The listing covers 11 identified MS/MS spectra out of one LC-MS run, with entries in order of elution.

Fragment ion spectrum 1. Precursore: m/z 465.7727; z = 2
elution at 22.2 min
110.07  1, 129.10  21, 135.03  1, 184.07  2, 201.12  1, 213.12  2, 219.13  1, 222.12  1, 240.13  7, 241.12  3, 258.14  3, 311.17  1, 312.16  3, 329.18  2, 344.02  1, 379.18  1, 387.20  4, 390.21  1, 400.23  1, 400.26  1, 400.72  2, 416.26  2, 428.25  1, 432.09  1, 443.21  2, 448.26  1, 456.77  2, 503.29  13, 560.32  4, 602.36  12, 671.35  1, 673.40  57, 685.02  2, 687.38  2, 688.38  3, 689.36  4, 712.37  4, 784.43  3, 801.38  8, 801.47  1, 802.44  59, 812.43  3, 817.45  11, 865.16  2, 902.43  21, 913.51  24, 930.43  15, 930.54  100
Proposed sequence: KEAVSQRL (confident, 99%)
Precursor error: +1.5 ppm
Share of listed intensity explained: 64%
Bond coverage: 6 of 7
Protein: AP-2 complex subunit alpha-2 (AP2A2, O94973)
Residues: 924-931
Species: Homo sapiens
Order taken from the database: Q6-R7
Peaks accounted for: 416.26 y3 | 503.29 y4 | 602.36 y5 | 673.40 y6 | 802.44 y7 | 258.14 b2 | 329.18 b3 | 428.25 b4 | 400.23 b7++ | 784.43 y7-H2O | 240.13 b2-H2O | 241.12 b2-NH3 | 311.17 b3-H2O | 312.16 b3-NH3 | 400.26 a4 | 456.77 p-H2O++ | 930.54 p

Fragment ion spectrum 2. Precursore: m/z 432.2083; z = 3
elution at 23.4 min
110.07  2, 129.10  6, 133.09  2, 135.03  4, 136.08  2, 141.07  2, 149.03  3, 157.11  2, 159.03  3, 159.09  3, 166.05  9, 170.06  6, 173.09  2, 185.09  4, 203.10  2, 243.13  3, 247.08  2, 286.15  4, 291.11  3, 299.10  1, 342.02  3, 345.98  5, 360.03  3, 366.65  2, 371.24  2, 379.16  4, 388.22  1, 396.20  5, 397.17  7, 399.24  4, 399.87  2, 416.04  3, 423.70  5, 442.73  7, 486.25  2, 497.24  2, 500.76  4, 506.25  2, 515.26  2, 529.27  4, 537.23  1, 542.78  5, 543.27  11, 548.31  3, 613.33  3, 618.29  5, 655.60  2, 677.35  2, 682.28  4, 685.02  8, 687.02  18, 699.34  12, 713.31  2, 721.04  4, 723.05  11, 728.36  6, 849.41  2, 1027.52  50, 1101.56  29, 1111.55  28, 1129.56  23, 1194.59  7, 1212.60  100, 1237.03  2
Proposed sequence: REIDVDRSGTM[Oxidation] (confident, 99%)
Precursor error: +3.7 ppm
Share of listed intensity explained: 28%
Bond coverage: 7 of 10
Protein: Calpain-2 catalytic subunit (CAPN2, P17655)
Residues: 612-622
Species: Homo sapiens
Order taken from the database: R1-E2, D4-V5, G9-T10
Peaks accounted for: 166.05 y1 | 682.28 y6 | 286.15 b2 | 399.24 b3 | 613.33 b5 | 728.36 b6 | 442.73 b7++ | 486.25 b8++ | 1129.56 b10 | 203.10 y2-CH4SO | 618.29 y6-CH4SO | 497.24 b4-NH3 | 506.25 b9-NH3++ | 1111.55 b10-H2O | 371.24 a3 | 1101.56 a10

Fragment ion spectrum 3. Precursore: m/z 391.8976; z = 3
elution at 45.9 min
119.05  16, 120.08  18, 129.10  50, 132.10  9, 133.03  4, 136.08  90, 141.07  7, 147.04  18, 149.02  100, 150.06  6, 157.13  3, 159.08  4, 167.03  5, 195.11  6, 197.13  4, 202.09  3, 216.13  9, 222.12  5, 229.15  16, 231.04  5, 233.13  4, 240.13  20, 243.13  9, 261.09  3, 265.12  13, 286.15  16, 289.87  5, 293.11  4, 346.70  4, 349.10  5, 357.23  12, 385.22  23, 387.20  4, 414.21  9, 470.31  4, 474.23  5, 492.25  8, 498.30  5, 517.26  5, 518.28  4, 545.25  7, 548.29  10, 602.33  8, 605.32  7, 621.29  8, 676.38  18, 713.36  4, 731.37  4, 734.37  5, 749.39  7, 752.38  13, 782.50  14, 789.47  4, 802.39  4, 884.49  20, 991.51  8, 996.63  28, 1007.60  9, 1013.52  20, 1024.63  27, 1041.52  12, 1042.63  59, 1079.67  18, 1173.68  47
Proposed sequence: REVLKRLEM (confident, 99%)
Precursor error: +0.9 ppm
Share of listed intensity explained: 25%
Bond coverage: 6 of 8
Protein: Lysine-specific demethylase 7A (KDM7A, Q6ZMT4)
Residues: 533-541
Species: Homo sapiens
Order taken from the database: R1-E2, L7-E8
Peaks accounted for: 150.06 y1 | 548.29 y4 | 676.38 y5 | 789.47 y6 | 286.15 b2 | 385.22 b3 | 498.30 b4 | 782.50 b6 | 1024.63 b8 | 261.09 y2-H2O | 1007.60 b8-NH3 | 357.23 a3 | 470.31 a4 | 996.63 a8 | 1173.68 p

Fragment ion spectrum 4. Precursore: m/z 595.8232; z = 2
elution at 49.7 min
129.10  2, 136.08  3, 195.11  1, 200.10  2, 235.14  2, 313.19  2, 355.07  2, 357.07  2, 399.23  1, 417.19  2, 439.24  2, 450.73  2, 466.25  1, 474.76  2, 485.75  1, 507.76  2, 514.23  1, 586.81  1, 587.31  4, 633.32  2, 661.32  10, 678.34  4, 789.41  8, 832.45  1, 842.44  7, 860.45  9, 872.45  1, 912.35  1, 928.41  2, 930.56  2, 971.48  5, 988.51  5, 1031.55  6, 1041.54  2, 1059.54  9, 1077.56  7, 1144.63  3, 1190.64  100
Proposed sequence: MERIMKAQAL (confident, 99%)
Precursor error: +0.6 ppm
Share of listed intensity explained: 81%
Bond coverage: 7 of 9
Order taken from the database: M1-E2, I4-M5
Peaks accounted for: 930.56 y8 | 417.19 b3 | 661.32 b5 | 789.41 b6 | 860.45 b7 | 988.51 b8 | 1059.54 b9 | 313.19 y3-H2O | 842.44 b7-H2O | 971.48 b8-NH3 | 485.75 b8-H2O++ | 1041.54 b9-H2O | 633.32 a5 | 832.45 a7 | 1031.55 a9 | 587.31 p-NH3++ | 1190.64 p | 399.23 int. ERI

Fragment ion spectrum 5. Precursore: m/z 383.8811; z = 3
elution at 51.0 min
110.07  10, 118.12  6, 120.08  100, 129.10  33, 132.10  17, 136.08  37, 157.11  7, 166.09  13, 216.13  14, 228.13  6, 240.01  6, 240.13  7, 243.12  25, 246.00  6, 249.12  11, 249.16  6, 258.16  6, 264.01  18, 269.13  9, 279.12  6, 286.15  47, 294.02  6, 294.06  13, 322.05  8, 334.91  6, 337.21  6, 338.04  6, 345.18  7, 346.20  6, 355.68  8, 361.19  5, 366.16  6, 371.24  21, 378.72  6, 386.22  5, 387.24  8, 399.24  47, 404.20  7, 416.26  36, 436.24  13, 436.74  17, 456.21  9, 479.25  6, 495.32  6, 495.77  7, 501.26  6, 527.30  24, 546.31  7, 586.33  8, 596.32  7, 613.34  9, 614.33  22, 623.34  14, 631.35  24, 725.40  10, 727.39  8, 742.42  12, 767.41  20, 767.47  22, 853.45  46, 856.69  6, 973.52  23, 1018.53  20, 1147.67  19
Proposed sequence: RELQSKEFL (confident, 99%)
Precursor error: +2.2 ppm
Share of listed intensity explained: 47%
Bond coverage: 7 of 8
Protein: Equilibrative nucleobase transporter 1 (SLC43A3, Q8NBI5)
Residues: 244-252
Species: Homo sapiens
Order taken from the database: R1-E2
Peaks accounted for: 132.10 y1 | 623.34 y5 | 286.15 b2 | 399.24 b3 | 527.30 b4 | 614.33 b5 | 742.42 b6 | 436.24 b7++ | 1018.53 b8 | 269.13 b2-NH3 | 596.32 b5-H2O | 725.40 b6-NH3 | 853.45 b7-H2O | 501.26 b8-NH3++ | 258.16 a2 | 371.24 a3 | 586.33 a5 | 216.13 int. SK | 345.18 int. SKE | 120.08 immonium F

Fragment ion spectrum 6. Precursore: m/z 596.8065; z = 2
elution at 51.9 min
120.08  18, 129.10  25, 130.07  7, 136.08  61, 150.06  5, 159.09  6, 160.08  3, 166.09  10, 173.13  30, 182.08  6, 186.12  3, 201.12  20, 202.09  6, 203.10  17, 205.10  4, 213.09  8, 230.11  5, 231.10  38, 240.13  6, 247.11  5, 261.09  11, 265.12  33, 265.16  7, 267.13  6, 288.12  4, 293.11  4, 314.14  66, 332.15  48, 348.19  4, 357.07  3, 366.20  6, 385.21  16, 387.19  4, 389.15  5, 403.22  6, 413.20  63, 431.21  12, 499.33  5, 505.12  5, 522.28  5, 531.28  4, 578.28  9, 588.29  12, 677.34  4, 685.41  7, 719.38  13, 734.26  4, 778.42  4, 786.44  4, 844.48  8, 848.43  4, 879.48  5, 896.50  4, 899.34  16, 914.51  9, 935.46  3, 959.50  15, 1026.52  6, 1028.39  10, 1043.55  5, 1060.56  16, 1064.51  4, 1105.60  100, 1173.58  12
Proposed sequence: KEKIWTQEM (fairly confident, 90%)
Precursor error: +2.2 ppm
Share of listed intensity explained: 11%
Bond coverage: 7 of 8
Protein: Epidermal growth factor receptor kinase substrate 8-like protein 2 (EPS8L2, Q9H6S3)
Residues: 84-92
Species: Homo sapiens
Order taken from the database: K3-I4
Peaks accounted for: 150.06 y1 | 935.46 y7 | 1064.51 y8 | 499.33 b4 | 685.41 b5 | 786.44 b6 | 914.51 b7 | 1043.55 b8 | 522.28 b8++ | 261.09 y2-H2O | 389.15 y3-H2O | 240.13 b2-H2O | 896.50 b7-H2O | 1026.52 b8-NH3 | 588.29 p-NH3++ | 159.09 immonium W

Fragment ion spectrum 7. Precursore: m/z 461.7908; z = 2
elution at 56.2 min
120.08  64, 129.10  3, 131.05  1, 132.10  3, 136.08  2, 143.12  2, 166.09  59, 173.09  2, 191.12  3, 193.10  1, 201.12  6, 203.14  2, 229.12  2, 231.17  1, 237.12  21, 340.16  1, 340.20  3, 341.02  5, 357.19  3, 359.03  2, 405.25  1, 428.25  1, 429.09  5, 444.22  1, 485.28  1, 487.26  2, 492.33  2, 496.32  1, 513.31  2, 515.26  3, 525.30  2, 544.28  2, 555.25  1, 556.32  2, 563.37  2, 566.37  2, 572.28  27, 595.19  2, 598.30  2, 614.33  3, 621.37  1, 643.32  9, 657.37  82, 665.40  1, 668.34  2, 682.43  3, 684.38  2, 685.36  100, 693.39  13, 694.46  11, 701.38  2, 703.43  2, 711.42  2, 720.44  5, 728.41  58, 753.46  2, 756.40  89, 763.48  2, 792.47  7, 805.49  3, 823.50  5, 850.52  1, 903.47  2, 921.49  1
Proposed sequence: VEKLLHAL (fairly confident, 90%)
Precursor error: +2.5 ppm
Share of listed intensity explained: 6%
Bond coverage: 6 of 7
Protein: Prenylcysteine oxidase 1 (PCYOX1, Q9UHG3)
Residues: 179-186
Species: Homo sapiens
Order taken from the database: none
Peaks accounted for: 132.10 y1 | 203.14 y2 | 340.20 y3 | 566.37 y5 | 694.46 y6 | 823.50 y7 | 229.12 b2 | 720.44 b6 | 805.49 y7-H2O | 201.12 a2
Apparently also in the isolation window: AERSAGLAF, 2+, precursor 461.24. Ions: 166.09 y1 | 237.12 y2 | 357.19 b3 | 444.22 b4 | 515.26 b5 | 572.28 b6 | 685.36 b7 | 756.40 b8

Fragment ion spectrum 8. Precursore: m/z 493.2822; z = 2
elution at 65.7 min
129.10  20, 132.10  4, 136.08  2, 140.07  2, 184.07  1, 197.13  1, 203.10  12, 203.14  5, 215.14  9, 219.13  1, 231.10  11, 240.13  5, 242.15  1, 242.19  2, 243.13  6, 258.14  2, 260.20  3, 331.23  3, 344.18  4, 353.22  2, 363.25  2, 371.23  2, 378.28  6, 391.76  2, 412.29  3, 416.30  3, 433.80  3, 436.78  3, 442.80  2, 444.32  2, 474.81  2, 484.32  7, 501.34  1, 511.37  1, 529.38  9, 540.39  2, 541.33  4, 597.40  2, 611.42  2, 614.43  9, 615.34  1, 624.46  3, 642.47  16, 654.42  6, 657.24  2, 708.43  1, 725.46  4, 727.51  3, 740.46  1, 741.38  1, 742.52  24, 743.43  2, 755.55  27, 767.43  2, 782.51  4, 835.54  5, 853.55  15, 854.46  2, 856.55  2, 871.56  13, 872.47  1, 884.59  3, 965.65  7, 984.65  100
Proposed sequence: LEKPGELSL (fairly confident, 90%); else LSGLLDSPAL (doubtful, 10%)
Precursor error: +0.7 ppm
Share of listed intensity explained: 8%
Bond coverage: 5 of 8
Protein: S1 RNA-binding domain-containing protein 1 (SRBD1, Q8N5C6)
Residues: 340-348
Species: Homo sapiens
Order taken from the database: P4-L7
Peaks accounted for (top candidate): 132.10 y1 | 219.13 y2 | 615.34 y6 | 743.43 y7 | 872.47 y8 | 243.13 b2 | 371.23 b3 | 767.43 b7 | 854.46 b8 | 353.22 b3-H2O | 215.14 a2
Apparently also in the isolation window: TELLIRKL, 2+, precursor 493.33. Ions: 231.10 b2 | 260.20 y2 | 344.18 b3 | 416.30 y3 | 529.38 y4 | 642.47 y5 | 755.55 y6 | 884.59 y7

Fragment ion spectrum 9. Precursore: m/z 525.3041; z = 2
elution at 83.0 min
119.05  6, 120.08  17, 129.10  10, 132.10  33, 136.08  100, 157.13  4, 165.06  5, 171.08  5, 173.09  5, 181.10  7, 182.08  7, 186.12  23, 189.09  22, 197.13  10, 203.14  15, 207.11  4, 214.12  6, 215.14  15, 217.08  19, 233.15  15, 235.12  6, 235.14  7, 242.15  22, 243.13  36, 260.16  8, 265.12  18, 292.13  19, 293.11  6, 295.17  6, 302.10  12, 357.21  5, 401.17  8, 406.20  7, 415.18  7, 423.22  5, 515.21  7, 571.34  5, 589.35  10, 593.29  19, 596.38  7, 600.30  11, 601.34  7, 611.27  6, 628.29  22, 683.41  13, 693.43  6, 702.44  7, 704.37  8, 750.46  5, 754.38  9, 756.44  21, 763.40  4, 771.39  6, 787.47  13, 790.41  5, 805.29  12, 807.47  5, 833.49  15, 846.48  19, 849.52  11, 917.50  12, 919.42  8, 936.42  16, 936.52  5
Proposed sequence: IENPHLLTL (confident, 99%)
Precursor error: +1.9 ppm
Share of listed intensity explained: 16%
Bond coverage: 7 of 8
Protein: DNA excision repair protein ERCC-5 (ERCC5, P28715)
Residues: 50-58
Species: Homo sapiens
Order taken from the database: H5-L6
Peaks accounted for: 132.10 y1 | 233.15 y2 | 596.38 y5 | 693.43 y6 | 807.47 y7 | 936.52 y8 | 243.13 b2 | 704.37 b6 | 215.14 a2
Apparently also in the isolation window: NVDEGIYQL, 2+, precursor 525.76. Ions: 214.12 b2 | 260.16 y2 | 423.22 y3 | 515.21 b5 | 628.29 b6 | 919.42 b8

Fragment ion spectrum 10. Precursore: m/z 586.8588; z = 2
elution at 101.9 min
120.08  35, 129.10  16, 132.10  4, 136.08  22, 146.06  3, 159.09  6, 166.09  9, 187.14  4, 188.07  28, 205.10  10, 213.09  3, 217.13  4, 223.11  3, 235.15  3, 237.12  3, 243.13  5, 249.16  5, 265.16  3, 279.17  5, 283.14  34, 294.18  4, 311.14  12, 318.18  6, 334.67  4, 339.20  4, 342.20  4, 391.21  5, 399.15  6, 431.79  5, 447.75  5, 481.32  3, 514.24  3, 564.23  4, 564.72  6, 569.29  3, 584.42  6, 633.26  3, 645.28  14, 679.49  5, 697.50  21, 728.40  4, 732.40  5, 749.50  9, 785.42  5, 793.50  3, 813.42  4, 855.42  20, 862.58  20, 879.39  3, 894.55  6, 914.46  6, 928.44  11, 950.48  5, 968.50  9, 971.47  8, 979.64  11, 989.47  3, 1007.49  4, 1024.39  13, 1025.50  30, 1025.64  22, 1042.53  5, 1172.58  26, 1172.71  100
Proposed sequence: FYLKKLTLF (confident, 99%)
Precursor error: +2.2 ppm
Share of listed intensity explained: 43%
Bond coverage: 6 of 8
Protein: Voltage-gated chloride channel TMC4 (TMC4, Q7Z404)
Residues: 564-572
Species: Homo sapiens
Order taken from the database: K4-L6
Peaks accounted for: 166.09 y1 | 279.17 y2 | 749.50 y6 | 862.58 y7 | 431.79 y7++ | 1025.64 y8 | 311.14 b2 | 793.50 b6 | 894.55 b7 | 283.14 a2 | 1172.71 p | 120.08 immonium F | 136.08 immonium Y
Apparently also in the isolation window: VYHNMPLIW, 2+, precursor 586.80. Ions: 205.10 y1 | 318.18 y2 | 514.24 b4 | 645.28 b5 | 855.42 b7 | 968.50 b8

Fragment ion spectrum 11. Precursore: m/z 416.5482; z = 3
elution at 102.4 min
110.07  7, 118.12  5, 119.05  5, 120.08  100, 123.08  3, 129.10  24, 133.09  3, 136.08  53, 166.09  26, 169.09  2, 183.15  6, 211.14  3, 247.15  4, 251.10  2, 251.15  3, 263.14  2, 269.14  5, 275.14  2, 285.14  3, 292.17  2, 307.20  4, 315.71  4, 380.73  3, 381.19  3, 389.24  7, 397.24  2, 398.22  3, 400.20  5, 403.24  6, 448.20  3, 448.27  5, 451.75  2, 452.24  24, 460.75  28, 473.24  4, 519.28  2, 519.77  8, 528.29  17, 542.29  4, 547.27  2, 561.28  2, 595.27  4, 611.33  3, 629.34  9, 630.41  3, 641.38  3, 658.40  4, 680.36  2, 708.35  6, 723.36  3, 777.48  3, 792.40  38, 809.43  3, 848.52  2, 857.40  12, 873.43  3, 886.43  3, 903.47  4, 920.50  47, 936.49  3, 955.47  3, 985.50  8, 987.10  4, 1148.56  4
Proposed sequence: VYKFYFHLM (confident, 99%)
Precursor error: +1.5 ppm
Share of listed intensity explained: 36%
Bond coverage: 6 of 8
Protein: Toll-like receptor 4 (TLR4, O00206)
Residues: 651-659
Species: Homo sapiens
Order taken from the database: F4-Y5, L8-M9
Peaks accounted for: 400.20 y3 | 547.27 y4 | 857.40 y6 | 1148.56 y8 | 263.14 b2 | 985.50 b7 | 398.22 int. FHL | 448.20 int. YFH | 561.28 int. YFHL | 595.27 int. FYFH | 110.07 immonium H | 120.08 immonium F | 136.08 immonium Y

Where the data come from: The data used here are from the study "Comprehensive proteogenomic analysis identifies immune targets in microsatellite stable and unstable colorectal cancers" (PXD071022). The sample comes from Homo sapiens. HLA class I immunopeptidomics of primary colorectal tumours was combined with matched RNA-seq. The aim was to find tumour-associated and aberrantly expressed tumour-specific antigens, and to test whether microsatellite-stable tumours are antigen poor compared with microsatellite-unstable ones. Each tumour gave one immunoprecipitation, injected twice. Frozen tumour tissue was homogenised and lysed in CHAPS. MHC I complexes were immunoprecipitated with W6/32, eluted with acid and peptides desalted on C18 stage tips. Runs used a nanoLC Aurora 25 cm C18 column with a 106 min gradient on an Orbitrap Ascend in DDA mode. The sample: material: primary tumor tissue (large intestine); clinical group: colorectal adenocarcinoma; extract: HLA class I peptides (W6/32 immunoprecipitation). Digestion enzyme: none used. Acquired on Orbitrap Ascend.